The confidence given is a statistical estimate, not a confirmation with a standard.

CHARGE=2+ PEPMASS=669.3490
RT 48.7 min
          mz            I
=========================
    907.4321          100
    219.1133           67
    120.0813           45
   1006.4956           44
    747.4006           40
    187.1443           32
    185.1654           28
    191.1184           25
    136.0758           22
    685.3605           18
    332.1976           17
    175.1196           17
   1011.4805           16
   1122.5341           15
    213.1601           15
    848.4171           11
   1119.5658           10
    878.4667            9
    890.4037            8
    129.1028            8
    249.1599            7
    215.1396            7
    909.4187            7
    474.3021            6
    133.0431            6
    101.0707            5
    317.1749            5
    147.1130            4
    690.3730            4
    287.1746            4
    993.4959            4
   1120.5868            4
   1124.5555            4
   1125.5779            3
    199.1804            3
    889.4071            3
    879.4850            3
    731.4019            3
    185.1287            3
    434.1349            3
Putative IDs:
1. FALVC(cam)GSEVLSR | 0.99
Mods: carbamidomethylation on C5 | Calculated mass: 1336.6809 Da | Cleavages seen: 7 of 11
Matched peaks: 120.0813 -> Imm-F | 133.0431 -> Imm-C(cam) | 175.1196 -> y1 | 185.1287 -> int. AL | 185.1654 -> int. LV-CO | 191.1184 -> a2 | 213.1601 -> int. LV | 219.1133 -> b2 | 332.1976 -> b3 | 434.1349 -> int. C(cam)GSE | 474.3021 -> y4 | 690.3730 -> y6 | 747.4006 -> y7 | 890.4037 -> y8-NH3 | 907.4321 -> y8 | 1006.4956 -> y9

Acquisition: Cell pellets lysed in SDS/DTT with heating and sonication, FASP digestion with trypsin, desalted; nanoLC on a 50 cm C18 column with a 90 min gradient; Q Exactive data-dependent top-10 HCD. Conditions of this sample: organism: Treponema pedis; material: cell pellet. The protein sample was treated with trypsin for digestion. Source instrument: Q Exactive.